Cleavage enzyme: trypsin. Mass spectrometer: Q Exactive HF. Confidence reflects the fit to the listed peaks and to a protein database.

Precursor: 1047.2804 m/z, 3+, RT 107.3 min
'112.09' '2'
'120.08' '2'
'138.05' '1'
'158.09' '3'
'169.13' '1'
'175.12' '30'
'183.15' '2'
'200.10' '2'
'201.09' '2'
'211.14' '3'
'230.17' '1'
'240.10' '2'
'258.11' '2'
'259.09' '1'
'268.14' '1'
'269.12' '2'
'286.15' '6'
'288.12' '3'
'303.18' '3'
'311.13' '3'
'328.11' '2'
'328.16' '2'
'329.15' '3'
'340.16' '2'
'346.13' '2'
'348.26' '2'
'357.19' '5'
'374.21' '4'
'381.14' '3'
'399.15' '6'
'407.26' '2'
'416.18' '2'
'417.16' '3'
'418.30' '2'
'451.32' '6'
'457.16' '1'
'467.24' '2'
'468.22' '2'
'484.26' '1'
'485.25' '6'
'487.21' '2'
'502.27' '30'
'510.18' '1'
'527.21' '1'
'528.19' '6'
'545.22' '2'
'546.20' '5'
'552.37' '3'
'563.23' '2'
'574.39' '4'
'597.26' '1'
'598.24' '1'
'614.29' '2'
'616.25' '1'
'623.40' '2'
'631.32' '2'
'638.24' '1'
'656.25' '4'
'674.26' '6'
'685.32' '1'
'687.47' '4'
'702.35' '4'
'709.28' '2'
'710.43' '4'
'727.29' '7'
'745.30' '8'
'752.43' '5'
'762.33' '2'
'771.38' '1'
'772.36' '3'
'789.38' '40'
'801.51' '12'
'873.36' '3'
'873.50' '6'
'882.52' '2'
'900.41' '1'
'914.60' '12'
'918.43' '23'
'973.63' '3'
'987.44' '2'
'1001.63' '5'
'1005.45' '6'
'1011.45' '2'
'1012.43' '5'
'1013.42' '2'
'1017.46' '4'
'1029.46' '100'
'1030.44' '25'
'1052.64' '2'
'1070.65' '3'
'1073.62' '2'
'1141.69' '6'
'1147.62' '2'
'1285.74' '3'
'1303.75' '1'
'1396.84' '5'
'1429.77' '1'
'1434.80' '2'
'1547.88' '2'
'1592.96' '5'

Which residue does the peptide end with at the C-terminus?
K (lysine).

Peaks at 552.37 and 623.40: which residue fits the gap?
Measured gap 71.03 versus residue mass 71.04: a match to alanine (A).

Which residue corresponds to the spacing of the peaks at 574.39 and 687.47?
The distance between the peaks is 113.08, which fits the residue mass of leucine or isoleucine (L/I), 113.08.

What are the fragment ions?
mz,ion
451.32,y1
552.37,y2
623.40,y3
710.43,y4
873.50,y5
1073.62,y7
1396.84,y10
1592.96,y12
574.39,b3
687.47,b4
801.51,b5
914.60,b6
1001.63,b7
1303.75,b11
1434.80,b12
1547.88,b13
1070.65,b8-H2O
1141.69,b9-H2O
1285.74,b11-H2O

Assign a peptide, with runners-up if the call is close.
1) (+304.21)-GVILNISSASGMLPVPLLTVYSATK(+304.21) (confidence 99%)

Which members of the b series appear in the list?
b3, b4, b5, b6, b7, b11, b12 and b13.

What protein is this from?
Very-long-chain 3-oxoacyl-CoA reductase (Hsd17b12, Q6P7R8), residues 182 to 206.

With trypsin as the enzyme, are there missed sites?
Zero missed sites.

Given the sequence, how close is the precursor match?
Computed m/z 1047.2814, giving -0.9 ppm error.